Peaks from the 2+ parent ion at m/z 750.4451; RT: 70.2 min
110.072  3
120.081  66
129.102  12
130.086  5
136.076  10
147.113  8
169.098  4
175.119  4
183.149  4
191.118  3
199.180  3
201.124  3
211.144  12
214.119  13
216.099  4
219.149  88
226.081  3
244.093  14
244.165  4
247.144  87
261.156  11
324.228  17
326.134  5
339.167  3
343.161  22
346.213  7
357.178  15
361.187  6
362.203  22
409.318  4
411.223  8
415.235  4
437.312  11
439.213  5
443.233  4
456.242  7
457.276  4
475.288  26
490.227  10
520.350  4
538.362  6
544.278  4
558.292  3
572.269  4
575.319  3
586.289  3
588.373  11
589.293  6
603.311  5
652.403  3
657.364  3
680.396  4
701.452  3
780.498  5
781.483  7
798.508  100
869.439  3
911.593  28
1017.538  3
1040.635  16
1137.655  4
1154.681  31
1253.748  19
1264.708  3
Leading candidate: VFVNELPLILTNK
Match confidence: high, 99%
Next best: none found
PTMs: none | Elemental formula: C71H118N16O19 | Bond coverage: 11 of 12 | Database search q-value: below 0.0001 | Order not shown by the fragments: V1-F2
Ions assigned:
120.081  F immonium
129.102  y(1)-H2O
130.086  y(1)-NH3
147.113  y(1)
183.149  int LP-CO
211.144  int LP
214.119  int VN
216.099  int TN
219.149  a(2)
226.081  int NE-H2O
244.093  int NE
247.144  b(2)
261.156  y(2)
324.228  int LPL
339.167  int NEL-H2O
343.161  int VNE
346.213  b(3)
357.178  int NEL
361.187  int FVN
362.203  y(3)
437.312  int LPLI
443.233  b(4)-NH3
456.242  int VNEL
457.276  y(4)-H2O
475.288  y(4)
490.227  int FVNE
538.362  int PLILT
572.269  b(5)-NH3
588.373  y(5)
589.293  b(5)
652.403  int PLILTN
701.452  y(6)
780.498  y(7)-H2O
781.483  y(7)-NH3
798.508  y(7)
911.593  y(8)
1040.635  y(9)
1137.655  y(10)-NH3
1154.681  y(10)
1253.748  y(11)

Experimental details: The sample analysed here came from Maribacter sp. MAR_2009_72. Experimental condition: strain: MAR_2009_72 (DSM 29384); material: cells; medium: HaHa_100V with 0.3 g/L casamino acids; treatment: galactose; dose: 2 g/L; time: harvest at OD600 0.25. Digestion: trypsin. These are HCD spectra acquired on Q Exactive HF.